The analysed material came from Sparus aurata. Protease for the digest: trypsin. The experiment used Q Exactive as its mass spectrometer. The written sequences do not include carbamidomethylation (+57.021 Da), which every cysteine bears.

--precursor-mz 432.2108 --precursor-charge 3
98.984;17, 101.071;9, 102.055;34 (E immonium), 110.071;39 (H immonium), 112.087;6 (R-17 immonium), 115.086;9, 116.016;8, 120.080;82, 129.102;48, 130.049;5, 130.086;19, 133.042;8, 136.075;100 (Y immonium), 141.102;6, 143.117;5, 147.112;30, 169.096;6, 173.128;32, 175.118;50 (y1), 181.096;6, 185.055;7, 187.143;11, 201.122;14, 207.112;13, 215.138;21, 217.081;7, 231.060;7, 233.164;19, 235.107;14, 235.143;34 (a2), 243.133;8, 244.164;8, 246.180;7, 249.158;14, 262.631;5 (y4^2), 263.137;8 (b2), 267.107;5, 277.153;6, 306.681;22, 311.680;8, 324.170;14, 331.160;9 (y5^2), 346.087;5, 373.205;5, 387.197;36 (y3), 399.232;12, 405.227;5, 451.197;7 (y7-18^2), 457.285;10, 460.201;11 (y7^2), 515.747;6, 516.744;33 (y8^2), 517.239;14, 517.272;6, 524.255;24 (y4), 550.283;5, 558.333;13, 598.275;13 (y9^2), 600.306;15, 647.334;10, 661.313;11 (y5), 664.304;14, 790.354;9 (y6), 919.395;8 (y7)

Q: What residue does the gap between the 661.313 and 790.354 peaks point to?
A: The interval measures 129.041 and matches glutamate (E), residue mass 129.043.

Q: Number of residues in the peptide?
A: The peptide has 10 residues.

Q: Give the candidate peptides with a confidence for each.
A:
#1 VYLEEHHPDR	confident

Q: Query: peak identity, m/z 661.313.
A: The ion y5 accounts for m/z 661.313: the last 5 residues (HHPDR), charge 1+.

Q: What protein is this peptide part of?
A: Translationally-controlled tumor protein homolog (TPT1, A0A671WRH3), residues 99 to 108.